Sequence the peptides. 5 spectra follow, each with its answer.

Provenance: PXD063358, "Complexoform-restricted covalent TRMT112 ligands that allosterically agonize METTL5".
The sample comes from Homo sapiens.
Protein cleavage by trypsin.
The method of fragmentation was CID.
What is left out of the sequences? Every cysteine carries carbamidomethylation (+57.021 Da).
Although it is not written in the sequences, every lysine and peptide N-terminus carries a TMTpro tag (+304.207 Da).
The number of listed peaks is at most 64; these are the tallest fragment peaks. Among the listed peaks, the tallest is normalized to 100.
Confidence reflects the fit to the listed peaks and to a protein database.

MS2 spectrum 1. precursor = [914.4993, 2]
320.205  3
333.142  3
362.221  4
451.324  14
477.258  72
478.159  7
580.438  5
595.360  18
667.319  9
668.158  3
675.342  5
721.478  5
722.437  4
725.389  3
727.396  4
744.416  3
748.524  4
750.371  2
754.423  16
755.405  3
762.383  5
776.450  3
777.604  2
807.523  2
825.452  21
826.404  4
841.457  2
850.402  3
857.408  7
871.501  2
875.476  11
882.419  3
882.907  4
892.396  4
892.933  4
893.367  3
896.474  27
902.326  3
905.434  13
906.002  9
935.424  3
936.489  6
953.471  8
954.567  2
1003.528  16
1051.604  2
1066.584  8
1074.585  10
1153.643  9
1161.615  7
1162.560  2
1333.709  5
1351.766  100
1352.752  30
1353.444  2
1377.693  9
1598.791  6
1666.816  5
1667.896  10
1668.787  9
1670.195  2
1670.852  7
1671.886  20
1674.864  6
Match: GDPTSLQASSEK, near certain
PTMs: only the fixed ones
Precursor mass error: -1.7 ppm
Cleavages seen: 8 of 11
From protein: Myocyte-specific enhancer factor 2B (MEF2B, Q02080)
Organism: Homo sapiens
Matched peaks:
451.324	y(1)+
477.258	b(2)+
675.342	b(4)+
725.389	y(11)-NH3++
754.423	y(4)+
762.383	b(5)+
825.452	y(5)+
875.476	b(6)+
906.002	prec-NH3++
936.489	y(6)-NH3+
1003.528	b(7)+
1066.584	y(7)+
1074.585	b(8)+
1153.643	y(8)+
1161.615	b(9)+
1333.709	y(10)-H2O+
1351.766	y(10)+
1352.752	y(10)+ iso1
1377.693	b(11)+

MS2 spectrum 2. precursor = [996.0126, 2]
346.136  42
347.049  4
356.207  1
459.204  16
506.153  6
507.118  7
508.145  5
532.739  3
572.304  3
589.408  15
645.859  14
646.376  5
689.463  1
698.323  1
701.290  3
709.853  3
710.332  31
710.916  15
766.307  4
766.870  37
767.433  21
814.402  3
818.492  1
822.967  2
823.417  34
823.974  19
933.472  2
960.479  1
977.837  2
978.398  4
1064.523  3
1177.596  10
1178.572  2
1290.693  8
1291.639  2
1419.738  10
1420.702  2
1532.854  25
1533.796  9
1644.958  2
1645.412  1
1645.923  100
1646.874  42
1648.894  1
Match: IDGVEDMLLELLPDD, near certain
PTMs: only the fixed ones
Precursor mass error: -1.7 ppm
Cleavages seen: 7 of 14
From protein: T-cell leukemia/lymphoma protein 1A (TCL1A, P56279)
Organism: Homo sapiens
Matched peaks:
346.136	y(3)+
459.204	y(4)+
572.304	y(5)+
814.402	y(7)+
933.472	b(6)+
1064.523	b(7)+
1177.596	b(8)+
1290.693	b(9)+
1419.738	b(10)+
1532.854	b(11)+
1645.923	b(12)+

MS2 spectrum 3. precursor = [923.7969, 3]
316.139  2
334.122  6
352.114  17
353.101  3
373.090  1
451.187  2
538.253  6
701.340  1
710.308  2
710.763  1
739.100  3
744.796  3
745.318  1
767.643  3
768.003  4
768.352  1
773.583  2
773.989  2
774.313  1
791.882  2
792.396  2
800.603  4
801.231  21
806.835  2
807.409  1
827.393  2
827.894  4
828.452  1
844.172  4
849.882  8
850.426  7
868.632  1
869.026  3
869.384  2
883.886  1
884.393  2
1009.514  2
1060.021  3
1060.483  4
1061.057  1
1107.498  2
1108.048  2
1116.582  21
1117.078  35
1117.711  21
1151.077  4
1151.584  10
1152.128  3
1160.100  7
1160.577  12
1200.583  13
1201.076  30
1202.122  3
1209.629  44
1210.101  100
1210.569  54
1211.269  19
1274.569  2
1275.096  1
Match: LLLEEEDSDAYALNHTLSVEGF, very likely
PTMs: only the fixed ones
Precursor mass error: -1.0 ppm
Cleavages seen: 6 of 21
From protein: POU domain class 2-associating factor 1 (POU2AF1, Q16633)
Organism: Homo sapiens
Matched peaks:
538.253	y(5)+
1009.514	b(15)++
1060.021	b(16)++
1108.048	b(17)-NH3++
1116.582	y(10)+
1151.077	b(18)-H2O++
1151.584	b(18)-NH3++
1160.100	b(18)++
1209.629	b(19)++

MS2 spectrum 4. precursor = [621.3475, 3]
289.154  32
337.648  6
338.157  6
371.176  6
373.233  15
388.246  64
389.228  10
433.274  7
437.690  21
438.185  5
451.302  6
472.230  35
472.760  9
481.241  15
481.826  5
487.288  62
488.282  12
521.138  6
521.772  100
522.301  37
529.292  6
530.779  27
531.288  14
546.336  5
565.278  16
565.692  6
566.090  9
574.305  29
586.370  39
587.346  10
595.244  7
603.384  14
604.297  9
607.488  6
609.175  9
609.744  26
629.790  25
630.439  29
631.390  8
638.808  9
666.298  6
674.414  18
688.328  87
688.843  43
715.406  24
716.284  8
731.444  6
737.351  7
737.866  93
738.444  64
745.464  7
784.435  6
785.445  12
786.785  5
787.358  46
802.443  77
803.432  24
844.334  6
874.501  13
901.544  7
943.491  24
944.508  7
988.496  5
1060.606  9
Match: QLQAESVSEVVVNR, near certain
PTMs: only the fixed ones
Precursor mass error: -1.2 ppm
Cleavages seen: 11 of 13
From protein: DNA-directed RNA polymerase, mitochondrial (POLRMT, O00411)
Organism: Homo sapiens
Matched peaks:
289.154	y(2)+
433.274	b(1)+
487.288	y(4)+
546.336	b(2)+
586.370	y(5)+
674.414	b(3)+
715.406	y(6)+
745.464	b(4)+
784.435	y(7)-H2O+
785.445	y(7)-NH3+
802.443	y(7)+
874.501	b(5)+
901.544	y(8)+
943.491	b(6)-H2O+
944.508	b(6)-NH3+
1060.606	b(7)+

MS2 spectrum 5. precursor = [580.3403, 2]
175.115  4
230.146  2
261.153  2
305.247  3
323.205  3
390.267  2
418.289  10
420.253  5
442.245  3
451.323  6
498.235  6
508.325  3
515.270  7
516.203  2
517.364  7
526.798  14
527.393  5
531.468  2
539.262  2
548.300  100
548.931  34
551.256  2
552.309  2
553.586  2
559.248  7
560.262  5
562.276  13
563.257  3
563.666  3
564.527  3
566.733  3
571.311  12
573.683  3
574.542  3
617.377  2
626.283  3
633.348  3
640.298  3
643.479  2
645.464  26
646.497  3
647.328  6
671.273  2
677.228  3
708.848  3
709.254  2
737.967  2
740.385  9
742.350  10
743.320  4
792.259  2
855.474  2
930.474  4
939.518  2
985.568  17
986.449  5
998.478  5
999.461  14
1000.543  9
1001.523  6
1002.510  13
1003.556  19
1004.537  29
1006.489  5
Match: LVQPQDR, very likely
PTMs: only the fixed ones
Precursor mass error: -1.8 ppm
Cleavages seen: 4 of 6
From protein: Uncharacterized protein C3orf38 (C3orf38, Q5JPI3)
Organism: Homo sapiens
Matched peaks:
175.115	y(1)+
418.289	b(1)+
498.235	y(4)-NH3+
515.270	y(4)+
517.364	b(2)+
571.311	prec-H2O++
626.283	y(5)-NH3+
985.568	b(6)+